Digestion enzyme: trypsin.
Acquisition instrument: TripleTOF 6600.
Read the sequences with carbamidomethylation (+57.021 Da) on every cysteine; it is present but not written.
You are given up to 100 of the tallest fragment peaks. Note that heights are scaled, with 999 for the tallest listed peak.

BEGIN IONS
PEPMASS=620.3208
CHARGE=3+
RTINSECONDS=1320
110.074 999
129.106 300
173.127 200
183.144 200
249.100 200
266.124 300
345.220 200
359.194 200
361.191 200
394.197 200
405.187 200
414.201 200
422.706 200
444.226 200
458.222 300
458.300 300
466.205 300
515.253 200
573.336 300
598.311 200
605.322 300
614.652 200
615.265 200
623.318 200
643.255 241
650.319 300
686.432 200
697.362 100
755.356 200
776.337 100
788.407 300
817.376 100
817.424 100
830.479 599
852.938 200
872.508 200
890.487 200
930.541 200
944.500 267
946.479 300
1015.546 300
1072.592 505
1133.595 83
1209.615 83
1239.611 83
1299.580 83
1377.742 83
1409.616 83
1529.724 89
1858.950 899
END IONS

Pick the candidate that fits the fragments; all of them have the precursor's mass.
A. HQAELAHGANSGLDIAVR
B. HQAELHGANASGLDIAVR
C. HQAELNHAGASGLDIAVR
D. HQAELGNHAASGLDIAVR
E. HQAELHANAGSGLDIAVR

(A)

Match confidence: confident, 99%
Fragment matches: imm H at 110.074, b_2-17 at 249.100, b_2 at 266.124, y_3 at 345.220, b_7(2+) at 394.197, b_8-17(2+) at 414.201, b_8(2+) at 422.706, b_9(2+) at 458.222, y_4 at 458.300, b_4 at 466.205, b_10(2+) at 515.253, y_5 at 573.336, y_12(2+) at 605.322, p-17(3+) at 614.652, b_6 at 650.319, y_6 at 686.432, y_16-18(2+) at 788.407, y_8 at 830.479, y_17-17(2+) at 852.938, y_9 at 944.500, y_10 at 1015.546, y_11 at 1072.592, y_12 at 1209.615, p at 1858.950